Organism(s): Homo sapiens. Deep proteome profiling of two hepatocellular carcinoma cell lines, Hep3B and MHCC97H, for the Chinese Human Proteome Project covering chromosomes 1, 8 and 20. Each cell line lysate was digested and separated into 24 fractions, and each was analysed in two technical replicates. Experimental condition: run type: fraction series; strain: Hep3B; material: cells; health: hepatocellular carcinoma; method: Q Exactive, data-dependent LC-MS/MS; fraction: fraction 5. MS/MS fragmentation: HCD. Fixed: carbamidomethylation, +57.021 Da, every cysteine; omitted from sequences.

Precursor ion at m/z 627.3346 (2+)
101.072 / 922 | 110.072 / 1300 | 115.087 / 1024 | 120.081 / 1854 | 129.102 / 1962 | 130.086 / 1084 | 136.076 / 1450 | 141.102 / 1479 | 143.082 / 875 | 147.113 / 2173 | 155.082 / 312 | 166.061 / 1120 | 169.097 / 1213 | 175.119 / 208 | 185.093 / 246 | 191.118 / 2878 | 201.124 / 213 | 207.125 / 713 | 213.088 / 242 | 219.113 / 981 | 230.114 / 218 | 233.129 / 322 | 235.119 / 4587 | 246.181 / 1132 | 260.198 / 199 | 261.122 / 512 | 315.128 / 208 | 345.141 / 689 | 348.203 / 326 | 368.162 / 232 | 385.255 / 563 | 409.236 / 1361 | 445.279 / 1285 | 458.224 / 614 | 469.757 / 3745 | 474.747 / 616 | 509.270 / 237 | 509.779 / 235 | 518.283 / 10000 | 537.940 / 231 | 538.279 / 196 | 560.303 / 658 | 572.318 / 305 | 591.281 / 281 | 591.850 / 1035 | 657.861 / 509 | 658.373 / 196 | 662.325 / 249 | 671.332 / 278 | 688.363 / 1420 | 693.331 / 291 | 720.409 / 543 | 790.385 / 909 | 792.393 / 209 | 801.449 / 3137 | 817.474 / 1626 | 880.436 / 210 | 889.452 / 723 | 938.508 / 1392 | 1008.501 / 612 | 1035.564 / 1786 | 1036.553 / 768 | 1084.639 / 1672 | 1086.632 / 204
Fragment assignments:
mz,ion
147.113,y1 +K
246.181,y2 +V
445.279,y4 +AQ
560.303,y5 +D
688.363,y6 +Q
801.449,y7 +L
938.508,y8 +H
469.757,y8^2
1035.564,y9 +P
518.283,y9^2
219.113,b2 +AF
880.436,b8
1008.501,b9 +Q
129.102,y1-H2O
130.086,y1-NH3
671.332,y6-NH3
191.118,a2
207.125,internal PH-CO
235.119,internal PH
315.128,internal QDA
348.203,internal PHL
662.325,internal PHLQDA
101.072,imm(Q)
110.072,imm(H)
120.081,imm(F)
Possible identities: {"AFPHLQDAQVK": "high, 99%"}
Modified residues: none | Error: -1.4 ppm | Species: Homo sapiens